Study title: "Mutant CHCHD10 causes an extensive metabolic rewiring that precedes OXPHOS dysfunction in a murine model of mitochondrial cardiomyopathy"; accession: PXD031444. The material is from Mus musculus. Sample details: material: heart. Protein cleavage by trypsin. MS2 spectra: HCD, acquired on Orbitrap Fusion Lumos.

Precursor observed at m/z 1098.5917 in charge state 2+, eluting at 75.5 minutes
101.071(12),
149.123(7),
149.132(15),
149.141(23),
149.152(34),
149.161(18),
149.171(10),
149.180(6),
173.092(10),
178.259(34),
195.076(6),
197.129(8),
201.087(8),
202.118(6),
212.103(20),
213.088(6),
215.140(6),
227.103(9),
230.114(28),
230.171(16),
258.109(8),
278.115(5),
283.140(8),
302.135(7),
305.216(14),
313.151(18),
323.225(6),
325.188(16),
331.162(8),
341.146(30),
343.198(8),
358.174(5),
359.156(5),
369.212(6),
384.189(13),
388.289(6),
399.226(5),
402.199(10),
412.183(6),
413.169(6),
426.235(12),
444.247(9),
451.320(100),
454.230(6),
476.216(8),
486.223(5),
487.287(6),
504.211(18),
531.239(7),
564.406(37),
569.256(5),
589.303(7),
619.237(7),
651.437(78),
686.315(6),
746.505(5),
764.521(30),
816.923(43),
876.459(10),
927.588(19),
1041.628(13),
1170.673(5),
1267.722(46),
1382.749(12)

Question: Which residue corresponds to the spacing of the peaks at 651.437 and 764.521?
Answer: The interval measures 113.084 and matches leucine or isoleucine (L/I), residue mass 113.084.

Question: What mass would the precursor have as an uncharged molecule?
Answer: Evaluating 2 × (m/z − 1.00728) gives 2195.169 Da.

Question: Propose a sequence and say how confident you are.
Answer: ITQTAEGLDPENYLSIK(tmtpro)
Est. probability: 99%
Runners-up: -

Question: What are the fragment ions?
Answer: {"451.320": "y(1)", "564.406": "y(2)", "651.437": "y(3)", "764.521": "y(4)", "927.588": "y(5)", "1041.628": "y(6)", "1170.673": "y(7)", "1267.722": "y(8)", "1382.749": "y(9)", "215.140": "b(2)", "343.198": "b(3)", "444.247": "b(4)", "746.505": "y(4)-H2O", "197.129": "b(2)-H2O", "325.188": "b(3)-H2O", "426.235": "b(4)-H2O", "173.092": "internal TA", "201.087": "internal AE", "202.118": "internal TQ-CO", "212.103": "internal TQ-H2O", "213.088": "internal DP", "227.103": "internal PE", "230.114": "internal TQ", "258.109": "internal AEG", "278.115": "internal NY", "302.135": "internal TAE", "313.151": "internal TQT-H2O", "331.162": "internal TQT", "341.146": "internal PEN", "359.156": "internal TAEG", "402.199": "internal TQTA", "504.211": "internal PENY", "101.071": "immonium Q", "305.216": "intact tag"}

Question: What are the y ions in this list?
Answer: y1, y2, y3, y4, y5, y6, y7, y8 and y9.

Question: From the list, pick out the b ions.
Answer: b2, b3 and b4.

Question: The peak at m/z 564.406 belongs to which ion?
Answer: The m/z 564.406 peak is y(2), meaning the last 2 residues (IK), charge 1+.